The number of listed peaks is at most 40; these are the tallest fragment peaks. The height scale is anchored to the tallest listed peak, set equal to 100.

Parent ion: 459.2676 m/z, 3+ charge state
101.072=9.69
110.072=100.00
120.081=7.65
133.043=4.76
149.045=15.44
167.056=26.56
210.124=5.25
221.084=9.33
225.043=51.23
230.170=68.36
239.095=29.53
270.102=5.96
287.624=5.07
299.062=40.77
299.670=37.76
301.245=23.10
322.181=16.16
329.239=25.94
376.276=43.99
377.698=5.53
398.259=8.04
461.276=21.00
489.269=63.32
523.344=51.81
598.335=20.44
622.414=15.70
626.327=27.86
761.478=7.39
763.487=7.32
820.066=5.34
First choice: (+229.16)-VC(+57.02)HQVFK(+229.16) (confidence 99%)
Mods: a TMT 6/10/11-plex tag on the N-terminus, carbamidomethylation on C2 and a TMT 6/10/11-plex tag on K7 | Elemental formula: C57[13C]8H104N14[15N]2O14S | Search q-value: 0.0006 | From protein: Cellular retinol-binding protein type II (rbp2a, Q8UVG6) | Protein positions: 126-132 | Neutral mass: 1374.781 Da | Stretches of unproven order: none
Marked peaks: Q immonium (101.072) | H immonium (110.072) | F immonium (120.081) | C(cam) immonium (133.043) | tag ion (230.170) | a1 (301.245) | b1 (329.239) | y1 (376.276) | b4^2 (377.698) | a2 (461.276) | b2 (489.269) | y2 (523.344) | a3 (598.335) | y3 (622.414) | b3 (626.327)

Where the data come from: In terms of species, the sample is from Danio rerio. Sample conditions: material: liver; time: 21 days exposure. Protease for the digest: trypsin. Instrument for these spectra: Q Exactive.